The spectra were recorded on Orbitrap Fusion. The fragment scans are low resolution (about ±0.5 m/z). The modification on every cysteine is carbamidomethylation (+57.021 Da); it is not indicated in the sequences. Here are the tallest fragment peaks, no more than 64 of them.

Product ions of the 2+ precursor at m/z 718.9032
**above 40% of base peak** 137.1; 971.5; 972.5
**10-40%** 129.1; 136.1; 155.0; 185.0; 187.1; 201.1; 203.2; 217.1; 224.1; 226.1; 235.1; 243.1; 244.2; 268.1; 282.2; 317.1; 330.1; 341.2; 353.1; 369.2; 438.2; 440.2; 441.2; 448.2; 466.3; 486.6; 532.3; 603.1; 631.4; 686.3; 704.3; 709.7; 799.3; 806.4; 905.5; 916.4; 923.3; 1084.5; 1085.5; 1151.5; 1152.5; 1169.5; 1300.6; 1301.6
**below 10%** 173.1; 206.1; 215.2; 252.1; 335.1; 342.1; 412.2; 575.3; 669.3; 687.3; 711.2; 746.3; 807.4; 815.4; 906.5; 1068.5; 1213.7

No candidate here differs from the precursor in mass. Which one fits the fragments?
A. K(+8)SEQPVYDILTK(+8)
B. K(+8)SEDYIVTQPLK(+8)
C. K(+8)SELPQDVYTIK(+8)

Answer: C, K(+8)SELPQDVYTIK(+8).

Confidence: very strong, 99%
Fragment matches:
m/z 136.1: immonium Y
m/z 137.1: y1-H2O
m/z 155.0: y1
m/z 206.1: b2-H2O
m/z 224.1: b2
m/z 268.1: y2
m/z 335.1: b3-H2O
m/z 353.1: b3
m/z 369.2: y3
m/z 438.2: a4
m/z 448.2: b4-H2O
m/z 466.3: b4
m/z 532.3: y4
m/z 631.4: y5
m/z 746.3: y6
m/z 806.4: b7
m/z 807.4: b7 isotope
m/z 905.5: b8
m/z 906.5: b8 isotope
m/z 971.5: y8
m/z 972.5: y8 isotope
m/z 1068.5: b9
m/z 1084.5: y9
m/z 1085.5: y9 isotope
m/z 1151.5: b10-H2O
m/z 1169.5: b10
m/z 1213.7: y10
m/z 1300.6: y11
m/z 1301.6: y11 isotope